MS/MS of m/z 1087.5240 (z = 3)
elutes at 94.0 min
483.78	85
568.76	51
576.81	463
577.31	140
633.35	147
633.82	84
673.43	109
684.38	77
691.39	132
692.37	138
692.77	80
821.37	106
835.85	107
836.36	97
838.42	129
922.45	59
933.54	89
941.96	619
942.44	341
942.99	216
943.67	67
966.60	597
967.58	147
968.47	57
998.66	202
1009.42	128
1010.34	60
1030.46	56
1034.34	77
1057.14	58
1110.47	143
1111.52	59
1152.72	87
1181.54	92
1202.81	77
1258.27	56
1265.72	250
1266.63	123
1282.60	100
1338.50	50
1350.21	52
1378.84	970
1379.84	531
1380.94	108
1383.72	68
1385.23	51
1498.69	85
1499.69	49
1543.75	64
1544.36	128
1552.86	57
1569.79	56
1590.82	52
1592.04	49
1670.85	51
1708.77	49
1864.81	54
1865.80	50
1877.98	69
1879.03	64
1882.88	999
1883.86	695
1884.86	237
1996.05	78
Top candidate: [+304.2071]-TSPTFQWLIPDTADTTATSTHC[+57.0215]AYDR
Est. probability: 99%
Formula: C136[13C]7H215N35[15N]2O48S
Mass error: +2.6 ppm
Share of listed intensity explained: 77%
Bond coverage: 18 of 25
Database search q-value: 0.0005
Interpreted peaks: 483.78 is b6²⁺, 576.81 is b7²⁺, 633.35 is b8²⁺, 673.43 is b4-H2O, 684.38 is y5, 691.39 is b4, 692.37 is y12²⁺, 821.37 is y6, 835.85 is y15²⁺, 838.42 is b5, 922.45 is y7, 941.96 is y17²⁺, 966.60 is b6, 967.58 is b6 13C, 998.66 is y18²⁺, 1009.42 is y8, 1010.34 is y8 13C, 1110.47 is y9, 1111.52 is y9 13C, 1152.72 is b7, 1181.54 is y10, 1265.72 is b8, 1266.63 is b8 13C, 1282.60 is y11, 1378.84 is b9, 1379.84 is b9 13C, 1383.72 is y12, 1498.69 is y13, 1499.69 is y13 13C, 1543.75 is b25²⁺, 1569.79 is y14, 1590.82 is b11, 1670.85 is y15, 1864.81 is y17-H2O, 1877.98 is b14, 1879.03 is b14 13C, 1882.88 is y17, 1883.86 is y17 13C, 1996.05 is y18

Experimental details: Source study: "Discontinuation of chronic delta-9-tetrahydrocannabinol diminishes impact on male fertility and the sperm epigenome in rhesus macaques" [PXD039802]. The specimen is from Macaca mulatta. Conditions of this sample: run type: fraction series; material: seminal fluid; mixed conditions: pre-THC, moderate THC, heavy THC and post-discontinuation samples plus pooled reference. Proteins were cut into peptides with trypsin. The spectra were recorded on Orbitrap Fusion. The fragment scans are low resolution (about ±0.5 m/z).